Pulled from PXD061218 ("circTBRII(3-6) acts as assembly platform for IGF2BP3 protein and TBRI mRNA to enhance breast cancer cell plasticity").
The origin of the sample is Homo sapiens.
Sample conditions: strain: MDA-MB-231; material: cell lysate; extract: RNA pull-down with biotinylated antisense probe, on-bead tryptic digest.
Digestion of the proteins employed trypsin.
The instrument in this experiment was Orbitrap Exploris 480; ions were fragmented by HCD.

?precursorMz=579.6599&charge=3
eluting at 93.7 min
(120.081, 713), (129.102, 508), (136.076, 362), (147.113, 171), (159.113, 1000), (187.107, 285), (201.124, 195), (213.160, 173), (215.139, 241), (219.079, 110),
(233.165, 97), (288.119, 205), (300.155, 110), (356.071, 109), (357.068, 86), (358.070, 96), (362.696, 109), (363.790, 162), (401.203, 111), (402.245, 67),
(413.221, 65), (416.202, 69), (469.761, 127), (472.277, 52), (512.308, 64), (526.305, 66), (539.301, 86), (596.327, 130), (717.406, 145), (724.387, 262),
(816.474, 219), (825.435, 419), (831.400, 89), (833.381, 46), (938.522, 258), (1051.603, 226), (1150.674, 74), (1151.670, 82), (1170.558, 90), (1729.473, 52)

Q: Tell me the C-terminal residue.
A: Arginine, symbol R.

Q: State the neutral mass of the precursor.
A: The value is 1735.958 Da, the product of (m/z − 1.00728) and 3.

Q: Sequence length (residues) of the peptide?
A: It contains 18 residues.

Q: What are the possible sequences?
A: SVTGEIVLITGAGHGIGR [near certain]

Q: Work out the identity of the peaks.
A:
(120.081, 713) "?", (129.102, 508) "?", (136.076, 362) "?", (147.113, 171) "?", (159.113, 1000) "a2", (187.107, 285) "b2", (201.124, 195) "int. VT", (213.160, 173) "int. IV", (215.139, 241) "int. IT", (219.079, 110) "?",
(233.165, 97) "?", (288.119, 205) "int. TGE", (300.155, 110) "int. GEI", (356.071, 109) "?", (357.068, 86) "?", (358.070, 96) "?", (362.696, 109) "y8 2+", (363.790, 162) "?", (401.203, 111) "int. TGEI", (402.245, 67) "y4",
(413.221, 65) "y9 2+", (416.202, 69) "?", (469.761, 127) "y10 2+", (472.277, 52) "?", (512.308, 64) "?", (526.305, 66) "y11 2+", (539.301, 86) "y5", (596.327, 130) "y6", (717.406, 145) "?", (724.387, 262) "y8",
(816.474, 219) "y17-H2O 2+", (825.435, 419) "y9", (831.400, 89) "?", (833.381, 46) "?", (938.522, 258) "y10", (1051.603, 226) "y11", (1150.674, 74) "y12", (1151.670, 82) "y12 iso1", (1170.558, 90) "?", (1729.473, 52) "?"

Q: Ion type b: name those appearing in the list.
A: b2.